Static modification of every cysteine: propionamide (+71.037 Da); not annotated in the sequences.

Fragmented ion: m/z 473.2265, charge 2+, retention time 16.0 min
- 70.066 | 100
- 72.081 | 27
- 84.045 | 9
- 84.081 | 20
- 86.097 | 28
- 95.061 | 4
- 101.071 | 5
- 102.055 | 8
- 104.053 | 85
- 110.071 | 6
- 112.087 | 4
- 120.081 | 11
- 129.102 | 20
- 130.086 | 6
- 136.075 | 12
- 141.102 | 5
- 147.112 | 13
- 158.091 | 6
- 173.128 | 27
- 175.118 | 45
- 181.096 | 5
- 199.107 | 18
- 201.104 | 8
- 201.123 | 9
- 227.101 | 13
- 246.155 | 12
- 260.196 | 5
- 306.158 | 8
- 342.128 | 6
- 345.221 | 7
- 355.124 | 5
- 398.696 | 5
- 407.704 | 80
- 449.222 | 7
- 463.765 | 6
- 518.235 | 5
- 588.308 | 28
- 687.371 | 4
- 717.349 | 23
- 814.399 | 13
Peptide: MPEDQVAR
Confidence in the match: 99%
PTMs: none; Elemental formula: C38H64N12O14S; Theoretical neutral mass: 944.4386 Da; Share of listed intensity explained: 71%; Taxon: Homo sapiens; Order not shown by the fragments: D4-Q5
Peak annotations:
- 70.066 | 100 <P immonium>
- 72.081 | 27 <V immonium>
- 84.045 | 9 <E-18 immonium>
- 84.081 | 20 <?>
- 86.097 | 28 <?>
- 95.061 | 4 <?>
- 101.071 | 5 <Q immonium>
- 102.055 | 8 <E immonium>
- 104.053 | 85 <M immonium>
- 110.071 | 6 <?>
- 112.087 | 4 <R-17 immonium>
- 120.081 | 11 <?>
- 129.102 | 20 <?>
- 130.086 | 6 <?>
- 136.075 | 12 <?>
- 141.102 | 5 <?>
- 147.112 | 13 <?>
- 158.091 | 6 <y1-17>
- 173.128 | 27 <?>
- 175.118 | 45 <y1>
- 181.096 | 5 <?>
- 199.107 | 18 <internal-PE-28>
- 201.104 | 8 <a2>
- 201.123 | 9 <?>
- 227.101 | 13 <internal-PE>
- 246.155 | 12 <y2>
- 260.196 | 5 <?>
- 306.158 | 8 <?>
- 342.128 | 6 <internal-PED>
- 345.221 | 7 <y3>
- 355.124 | 5 <?>
- 398.696 | 5 <y7-18^2>
- 407.704 | 80 <y7^2>
- 449.222 | 7 <?>
- 463.765 | 6 <?>
- 518.235 | 5 <?>
- 588.308 | 28 <y5>
- 687.371 | 4 <?>
- 717.349 | 23 <y6>
- 814.399 | 13 <y7>

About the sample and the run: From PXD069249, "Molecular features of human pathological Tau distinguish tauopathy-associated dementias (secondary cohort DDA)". Species of origin: Homo sapiens. The sample: material: brain tissue, Brodmann area 39; extract: sarkosyl-insoluble fraction; clinical group: progressive supranuclear palsy. The digesting enzyme was trypsin. MS2 spectra: HCD, acquired on Q Exactive HF.